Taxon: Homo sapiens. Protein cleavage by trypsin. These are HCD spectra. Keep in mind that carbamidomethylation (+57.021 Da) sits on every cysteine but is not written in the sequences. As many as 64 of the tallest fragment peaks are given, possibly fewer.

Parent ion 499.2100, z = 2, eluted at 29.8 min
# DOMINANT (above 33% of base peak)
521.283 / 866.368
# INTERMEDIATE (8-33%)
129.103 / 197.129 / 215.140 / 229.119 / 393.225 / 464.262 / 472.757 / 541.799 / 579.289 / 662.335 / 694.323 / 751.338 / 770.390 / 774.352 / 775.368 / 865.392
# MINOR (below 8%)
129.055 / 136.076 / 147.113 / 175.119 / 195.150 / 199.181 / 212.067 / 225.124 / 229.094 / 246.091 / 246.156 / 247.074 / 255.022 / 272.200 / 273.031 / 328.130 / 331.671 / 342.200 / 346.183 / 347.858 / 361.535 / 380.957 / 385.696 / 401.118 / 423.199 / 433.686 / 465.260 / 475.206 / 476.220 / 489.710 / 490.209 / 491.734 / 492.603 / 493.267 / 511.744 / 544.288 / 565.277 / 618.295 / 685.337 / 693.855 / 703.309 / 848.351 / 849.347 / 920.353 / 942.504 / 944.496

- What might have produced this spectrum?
  MN(deam)GDDAFAR, 0.90

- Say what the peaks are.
  866.368 y8
751.338 y7
464.262 y4
579.289 y5
393.225 y3
694.323 y6
175.119 y1
433.686 y8++
246.156 y2
848.351 y8-H2O
247.074 b2

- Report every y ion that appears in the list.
  y1, y2, y3, y4, y5, y6, y7 and y8.

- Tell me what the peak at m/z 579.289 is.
  The ion observed at m/z 579.289 is y5. It represents the last 5 residues (DAFAR), charge 1+.